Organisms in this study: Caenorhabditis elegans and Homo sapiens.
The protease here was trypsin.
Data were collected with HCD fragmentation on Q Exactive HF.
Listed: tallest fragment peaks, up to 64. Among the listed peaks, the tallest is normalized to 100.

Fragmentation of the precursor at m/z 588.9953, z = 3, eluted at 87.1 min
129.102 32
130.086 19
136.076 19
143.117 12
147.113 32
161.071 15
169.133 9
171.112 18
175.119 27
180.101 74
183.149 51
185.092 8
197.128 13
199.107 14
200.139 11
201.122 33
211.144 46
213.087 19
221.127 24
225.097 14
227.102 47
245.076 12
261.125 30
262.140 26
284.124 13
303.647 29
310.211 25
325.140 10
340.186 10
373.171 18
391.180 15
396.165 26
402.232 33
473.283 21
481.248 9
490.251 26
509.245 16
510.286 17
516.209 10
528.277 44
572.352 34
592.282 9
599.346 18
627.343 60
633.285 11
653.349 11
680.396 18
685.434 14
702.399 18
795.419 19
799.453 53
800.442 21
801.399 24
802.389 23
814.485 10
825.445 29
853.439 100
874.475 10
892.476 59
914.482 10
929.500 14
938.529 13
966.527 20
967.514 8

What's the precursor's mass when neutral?
From (m/z − 1.00728) × 3 we get 1763.964 Da.

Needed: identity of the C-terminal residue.
K = lysine.

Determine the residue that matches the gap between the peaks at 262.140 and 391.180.
A difference of 129.040 is observed; it matches glutamate (E), residue mass 129.043.

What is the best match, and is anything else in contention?
RIEEVPELPLVVEDK
ID confidence: 99%

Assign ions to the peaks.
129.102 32 y1-H2O
130.086 19 y1-NH3
136.076 19 unknown
143.117 12 unknown
147.113 32 y1
161.071 15 unknown
169.133 9 unknown
171.112 18 unknown
175.119 27 unknown
180.101 74 unknown
183.149 51 unknown
185.092 8 unknown
197.128 13 unknown
199.107 14 unknown
200.139 11 unknown
201.122 33 unknown
211.144 46 unknown
213.087 19 unknown
221.127 24 unknown
225.097 14 unknown
227.102 47 unknown
245.076 12 unknown
261.125 30 unknown
262.140 26 y2
284.124 13 unknown
303.647 29 unknown
310.211 25 int PLV
325.140 10 unknown
340.186 10 int PEL
373.171 18 y3-H2O
391.180 15 y3
396.165 26 unknown
402.232 33 unknown
473.283 21 unknown
481.248 9 unknown
490.251 26 y4
509.245 16 unknown
510.286 17 unknown
516.209 10 unknown
528.277 44 b4
572.352 34 unknown
592.282 9 unknown
599.346 18 a5
627.343 60 b5
633.285 11 unknown
653.349 11 int PLVVED
680.396 18 unknown
685.434 14 unknown
702.399 18 y6
795.419 19 unknown
799.453 53 y7
800.442 21 unknown
801.399 24 unknown
802.389 23 unknown
814.485 10 unknown
825.445 29 a7
853.439 100 b7
874.475 10 unknown
892.476 59 unknown
914.482 10 unknown
929.500 14 unknown
938.529 13 a8
966.527 20 b8
967.514 8 unknown

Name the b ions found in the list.
b4, b5, b7 and b8.

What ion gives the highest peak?
It is b7 at m/z 853.439: the first 7 residues (RIEEVPE), charge 1+.

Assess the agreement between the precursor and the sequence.
Computed m/z 588.9962, giving -1.6 ppm error.

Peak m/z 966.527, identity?
m/z 966.527 is due to b8, that is, the first 8 residues (RIEEVPEL), charge 1+.